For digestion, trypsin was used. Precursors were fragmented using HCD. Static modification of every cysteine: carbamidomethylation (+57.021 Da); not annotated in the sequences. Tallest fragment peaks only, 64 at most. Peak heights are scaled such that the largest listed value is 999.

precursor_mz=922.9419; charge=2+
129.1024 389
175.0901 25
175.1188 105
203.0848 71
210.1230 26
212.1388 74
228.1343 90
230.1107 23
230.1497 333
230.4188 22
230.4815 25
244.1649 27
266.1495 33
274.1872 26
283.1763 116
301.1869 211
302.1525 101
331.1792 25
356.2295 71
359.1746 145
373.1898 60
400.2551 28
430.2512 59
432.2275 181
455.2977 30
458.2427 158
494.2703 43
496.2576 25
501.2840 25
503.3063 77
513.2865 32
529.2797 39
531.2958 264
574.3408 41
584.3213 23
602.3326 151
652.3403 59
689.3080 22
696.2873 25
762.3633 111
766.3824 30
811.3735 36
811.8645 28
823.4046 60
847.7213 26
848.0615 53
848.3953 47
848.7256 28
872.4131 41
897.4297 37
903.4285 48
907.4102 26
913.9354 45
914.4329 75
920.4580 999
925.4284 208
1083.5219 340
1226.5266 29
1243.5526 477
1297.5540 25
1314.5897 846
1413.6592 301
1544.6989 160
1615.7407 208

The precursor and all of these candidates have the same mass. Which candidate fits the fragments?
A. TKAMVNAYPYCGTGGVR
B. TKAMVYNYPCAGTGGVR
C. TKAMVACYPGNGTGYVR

Answer: C

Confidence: very strong, 99%
Peaks accounted for:
175.0901  int(AM-CO)
175.1188  y1
203.0848  int(AM)
212.1388  b2-H2O
230.1497  b2
274.1872  y2
283.1763  b3-H2O
301.1869  b3
302.1525  int(AMV)
331.1792  int(KAM)
373.1898  int(AMVA)
430.2512  int(KAMV)
432.2275  b4
494.2703  y4
513.2865  b5-H2O
531.2958  b5
574.3408  a6
584.3213  b6-H2O
602.3326  b6
652.3403  y6
762.3633  b7
766.3824  y7
823.4046  y8
872.4131  y16(2+)
897.4297  a8
903.4285  y9-NH3
907.4102  b8-H2O
913.9354  precursor-H2O(2+)
914.4329  precursor-NH3(2+)
920.4580  y9
925.4284  b8
1083.5219  y10
1226.5266  y11-NH3
1243.5526  y11
1297.5540  y12-NH3
1314.5897  y12
1413.6592  y13
1544.6989  y14
1615.7407  y15